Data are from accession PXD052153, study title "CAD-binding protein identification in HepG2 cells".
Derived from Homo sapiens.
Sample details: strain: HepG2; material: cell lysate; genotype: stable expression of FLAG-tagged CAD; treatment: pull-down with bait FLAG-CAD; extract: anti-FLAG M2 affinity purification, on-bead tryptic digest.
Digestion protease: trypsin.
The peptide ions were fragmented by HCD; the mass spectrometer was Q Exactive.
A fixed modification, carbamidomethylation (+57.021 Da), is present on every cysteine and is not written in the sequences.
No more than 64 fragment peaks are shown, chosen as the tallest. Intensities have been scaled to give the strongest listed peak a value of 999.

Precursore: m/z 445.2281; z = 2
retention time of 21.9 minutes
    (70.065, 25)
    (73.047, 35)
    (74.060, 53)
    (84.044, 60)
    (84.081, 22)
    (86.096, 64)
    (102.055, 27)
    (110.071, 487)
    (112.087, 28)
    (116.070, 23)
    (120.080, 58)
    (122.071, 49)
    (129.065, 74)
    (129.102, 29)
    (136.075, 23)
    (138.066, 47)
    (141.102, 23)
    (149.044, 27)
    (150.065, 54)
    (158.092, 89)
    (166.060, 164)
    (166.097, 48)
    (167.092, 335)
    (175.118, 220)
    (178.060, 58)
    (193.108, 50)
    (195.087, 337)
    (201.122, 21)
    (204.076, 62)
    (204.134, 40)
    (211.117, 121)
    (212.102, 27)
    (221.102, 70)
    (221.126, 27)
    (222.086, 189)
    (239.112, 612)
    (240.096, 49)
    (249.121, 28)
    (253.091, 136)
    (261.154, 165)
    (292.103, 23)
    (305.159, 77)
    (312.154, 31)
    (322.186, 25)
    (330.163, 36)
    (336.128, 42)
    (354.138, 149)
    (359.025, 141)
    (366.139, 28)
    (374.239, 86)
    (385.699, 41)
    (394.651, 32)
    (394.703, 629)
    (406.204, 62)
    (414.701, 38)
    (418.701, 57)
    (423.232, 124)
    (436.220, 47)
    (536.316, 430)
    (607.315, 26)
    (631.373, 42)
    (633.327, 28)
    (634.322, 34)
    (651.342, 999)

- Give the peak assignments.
  175.118 is y1 +R; 322.186 is y2 +F; 423.232 is y3 +T; 536.316 is y4 +L; 651.342 is y5 +D; 394.703 is y6^2 +H; 239.112 is b2 +TH; 354.138 is b3 +D; 158.092 is y1-NH3; 305.159 is y2-NH3; 406.204 is y3-NH3; 633.327 is y5-H2O; 634.322 is y5-NH3; 385.699 is y6-H2O^2; 221.102 is b2-H2O; 336.128 is b3-H2O; 74.060 is a1; 211.117 is a2; 436.220 is prec-H2O^2; 221.126 is int TF-CO; 249.121 is int TF; 253.091 is int HD; 312.154 is int DLT-H2O; 330.163 is int DLT; 86.096 is immonium L/I; 110.071 is immonium H; 112.087 is immonium R-NH3; 120.080 is immonium F

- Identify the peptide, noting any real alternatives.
  THDLTFR [0.99]

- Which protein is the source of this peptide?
  Multifunctional protein CAD (CAD, P27708), residues 925 to 931.

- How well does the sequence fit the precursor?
  Theory gives m/z 445.2300; the error is then -4.2 ppm.